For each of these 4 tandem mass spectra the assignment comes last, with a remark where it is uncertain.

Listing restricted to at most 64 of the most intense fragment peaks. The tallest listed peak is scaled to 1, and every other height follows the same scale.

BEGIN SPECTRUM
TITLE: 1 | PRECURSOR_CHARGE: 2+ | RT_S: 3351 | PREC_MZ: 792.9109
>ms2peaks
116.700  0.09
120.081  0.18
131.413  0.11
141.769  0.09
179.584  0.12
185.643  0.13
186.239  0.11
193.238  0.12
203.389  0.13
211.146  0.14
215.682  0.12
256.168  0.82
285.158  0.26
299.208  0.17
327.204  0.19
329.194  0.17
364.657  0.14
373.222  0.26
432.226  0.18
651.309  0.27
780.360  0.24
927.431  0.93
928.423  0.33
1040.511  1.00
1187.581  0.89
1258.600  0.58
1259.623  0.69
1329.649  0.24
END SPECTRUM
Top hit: AALAAFLFEYDTPR
Conf.: firm
PTMs: none
Explained peaks: y8 at 1040.51, y7 at 927.43, y9 at 1187.58, b3 at 256.17, y10 at 1258.60, y5 at 651.31, y3 at 373.22, y6 at 780.36, y11 at 1329.65, b4 at 327.20, Imm-F at 120.08, a4 at 299.21

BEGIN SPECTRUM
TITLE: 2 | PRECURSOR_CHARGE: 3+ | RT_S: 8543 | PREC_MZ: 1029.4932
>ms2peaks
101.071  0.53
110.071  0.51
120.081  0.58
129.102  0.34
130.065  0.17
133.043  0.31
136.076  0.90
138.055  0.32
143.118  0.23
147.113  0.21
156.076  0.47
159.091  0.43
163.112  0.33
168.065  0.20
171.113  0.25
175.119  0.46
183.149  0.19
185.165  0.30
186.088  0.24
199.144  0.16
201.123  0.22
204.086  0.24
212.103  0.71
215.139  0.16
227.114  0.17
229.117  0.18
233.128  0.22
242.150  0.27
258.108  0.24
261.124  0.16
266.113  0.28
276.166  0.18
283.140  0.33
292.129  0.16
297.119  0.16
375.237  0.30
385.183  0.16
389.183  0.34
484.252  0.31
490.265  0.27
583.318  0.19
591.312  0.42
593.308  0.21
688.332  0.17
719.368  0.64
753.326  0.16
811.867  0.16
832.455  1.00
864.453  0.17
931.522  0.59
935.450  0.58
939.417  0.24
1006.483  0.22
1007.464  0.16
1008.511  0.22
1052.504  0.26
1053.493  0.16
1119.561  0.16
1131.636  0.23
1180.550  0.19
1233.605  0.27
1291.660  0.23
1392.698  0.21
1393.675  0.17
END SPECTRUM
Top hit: NPAPGGVC(cam)WLQQGQ(deam)EATC(cam)SLVLQTDVTR
Conf.: tentative
Competing matches: NPAPGGVC(cam)WLQQ(deam)GQEATC(cam)SLVLQTDVTR (speculative); NPAPGGVC(cam)WLQ(deam)QGQEATC(cam)SLVLQTDVTR (speculative); NPAPGGVC(cam)WLQQGQEATC(cam)SLVLQTDVTR via the M+1 peak (speculative)
Explained peaks for the leading candidate: y7 at 832.46, b2 at 212.10, y6 at 719.37, y8 at 931.52, y25(3+) at 935.45, Imm-Q at 101.07, y1 at 175.12, Imm-W at 159.09, y5 at 591.31, b3 at 283.14, Imm-C(cam) at 133.04, y3 at 375.24, b3-17 at 266.11, y4 at 490.27, b10 at 1052.50, b9 at 939.42, y11 at 1291.66, y10 at 1131.64, b7 at 593.31, y12 at 1392.70, b11 at 1180.55, y2 at 276.17, y25-18(2+) at 1393.68, b8 at 753.33

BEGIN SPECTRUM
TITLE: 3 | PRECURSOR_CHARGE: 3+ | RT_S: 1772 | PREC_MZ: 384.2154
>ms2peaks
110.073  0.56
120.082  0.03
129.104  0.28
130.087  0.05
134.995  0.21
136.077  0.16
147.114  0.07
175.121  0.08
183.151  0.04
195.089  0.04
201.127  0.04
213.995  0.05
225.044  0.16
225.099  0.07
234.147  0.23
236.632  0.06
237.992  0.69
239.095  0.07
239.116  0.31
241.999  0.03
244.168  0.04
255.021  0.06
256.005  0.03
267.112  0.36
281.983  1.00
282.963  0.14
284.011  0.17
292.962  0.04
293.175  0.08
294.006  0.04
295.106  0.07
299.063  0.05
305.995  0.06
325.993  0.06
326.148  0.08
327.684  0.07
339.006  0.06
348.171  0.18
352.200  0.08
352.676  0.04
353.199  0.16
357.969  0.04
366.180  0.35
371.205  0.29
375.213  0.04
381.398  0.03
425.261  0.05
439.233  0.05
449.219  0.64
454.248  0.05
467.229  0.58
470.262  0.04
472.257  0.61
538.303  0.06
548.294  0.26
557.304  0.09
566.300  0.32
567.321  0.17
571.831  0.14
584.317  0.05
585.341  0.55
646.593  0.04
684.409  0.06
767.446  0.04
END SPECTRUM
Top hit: HEVTVLTHSK
Conf.: firm
PTMs: none
Explained peaks: b4-18 at 449.22, y4 at 472.26, b4 at 467.23, Imm-H at 110.07, y5 at 585.34, b2 at 267.11, b3 at 366.18, b5 at 566.30, a2 at 239.12, y3 at 371.21, y1-18 at 129.10, b5-18 at 548.29, y2 at 234.15, b3-18 at 348.17, y3-18 at 353.20, int. THS at 326.15, y5(2+) at 293.18, int. LTH at 352.20, y1 at 147.11, int. HS at 225.10, y6 at 684.41, a5 at 538.30, y4(2+) at 236.63, y4-18 at 454.25, y1-17 at 130.09, a4 at 439.23, int. VT at 201.13, y7-18 at 767.45

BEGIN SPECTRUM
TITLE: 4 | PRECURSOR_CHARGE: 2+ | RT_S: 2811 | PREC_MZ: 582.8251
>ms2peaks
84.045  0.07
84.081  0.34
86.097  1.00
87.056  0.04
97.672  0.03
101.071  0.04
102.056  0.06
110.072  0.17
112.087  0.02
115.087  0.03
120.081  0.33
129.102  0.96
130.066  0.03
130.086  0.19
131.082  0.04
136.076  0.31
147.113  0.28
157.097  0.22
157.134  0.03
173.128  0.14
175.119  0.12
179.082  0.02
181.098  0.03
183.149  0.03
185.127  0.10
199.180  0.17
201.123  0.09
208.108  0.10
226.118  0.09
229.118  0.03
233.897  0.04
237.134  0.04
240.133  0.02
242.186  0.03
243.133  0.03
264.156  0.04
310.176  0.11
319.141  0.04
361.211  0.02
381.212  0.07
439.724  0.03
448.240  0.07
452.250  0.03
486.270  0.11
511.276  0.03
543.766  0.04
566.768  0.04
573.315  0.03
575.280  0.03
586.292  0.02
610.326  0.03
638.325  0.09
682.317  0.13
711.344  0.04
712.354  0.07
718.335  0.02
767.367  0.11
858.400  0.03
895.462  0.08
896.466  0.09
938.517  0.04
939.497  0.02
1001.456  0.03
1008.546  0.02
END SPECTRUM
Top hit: (carb)-IIKEWAAYK
Conf.: firm
PTMs: carbamylation on the N-terminus
Explained peaks: Imm-L/I at 86.10, a1 at 129.10, Imm-K-17 at 84.08, Imm-Y at 136.08, y1 at 147.11, b1 at 157.10, y1-17 at 130.09, y2 at 310.18, y6 at 767.37, y5 at 638.33, y7 at 895.46, Imm-E-18 at 84.05, y7(2+) at 448.24, y3 at 381.21, Imm-E at 102.06, a2 at 242.19, y4 at 452.25, y7-17(2+) at 439.72, y8 at 1008.55

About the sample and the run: Source species: Homo sapiens. The data were collected using HCD fragmentation.